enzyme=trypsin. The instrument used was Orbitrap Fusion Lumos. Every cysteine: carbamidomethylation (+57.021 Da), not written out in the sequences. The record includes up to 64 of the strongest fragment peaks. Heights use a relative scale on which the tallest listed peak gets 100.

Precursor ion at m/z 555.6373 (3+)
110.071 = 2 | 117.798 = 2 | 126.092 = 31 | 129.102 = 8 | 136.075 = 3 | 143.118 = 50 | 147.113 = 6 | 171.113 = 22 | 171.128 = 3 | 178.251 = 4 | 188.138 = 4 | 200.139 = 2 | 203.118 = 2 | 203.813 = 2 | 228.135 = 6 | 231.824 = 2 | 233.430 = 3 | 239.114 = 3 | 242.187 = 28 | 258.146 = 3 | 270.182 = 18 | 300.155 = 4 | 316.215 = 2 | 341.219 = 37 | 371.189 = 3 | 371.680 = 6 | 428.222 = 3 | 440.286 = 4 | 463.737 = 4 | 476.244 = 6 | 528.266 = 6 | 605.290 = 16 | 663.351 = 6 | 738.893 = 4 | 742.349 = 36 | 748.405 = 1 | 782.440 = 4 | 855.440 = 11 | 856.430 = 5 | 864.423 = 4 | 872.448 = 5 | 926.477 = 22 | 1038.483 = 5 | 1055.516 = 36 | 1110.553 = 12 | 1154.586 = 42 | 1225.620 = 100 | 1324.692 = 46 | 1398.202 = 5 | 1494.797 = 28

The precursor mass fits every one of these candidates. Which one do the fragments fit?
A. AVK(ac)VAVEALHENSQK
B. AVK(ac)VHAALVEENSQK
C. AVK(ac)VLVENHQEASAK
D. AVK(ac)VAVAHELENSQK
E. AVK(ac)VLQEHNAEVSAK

Option A: AVK(ac)VAVEALHENSQK. The number of matched b and y ions is 18 for A, 9 for B, 7 for C, 12 for D and 9 for E.

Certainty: 90%
Annotation: 110.071 (immonium H), 126.092 (immonium K(ac)-NH3), 129.102 (y_1-H2O), 143.118 (a_2), 147.113 (y_1), 171.113 (b_2), 242.187 (internal-VK(ac)-CO), 258.146 (y_2-NH3), 270.182 (internal-VK(ac)), 300.155 (internal-AVE), 341.219 (b_3), 371.680 (y_6²⁺), 428.222 (y_7²⁺), 440.286 (b_4), 463.737 (y_8²⁺), 476.244 (y_4), 528.266 (y_9²⁺), 605.290 (y_5), 738.893 (y_13-H2O²⁺), 742.349 (y_6), 855.440 (y_7), 926.477 (y_8), 1038.483 (y_9-NH3), 1055.516 (y_9), 1154.586 (y_10), 1225.620 (y_11), 1324.692 (y_12), 1494.797 (y_13)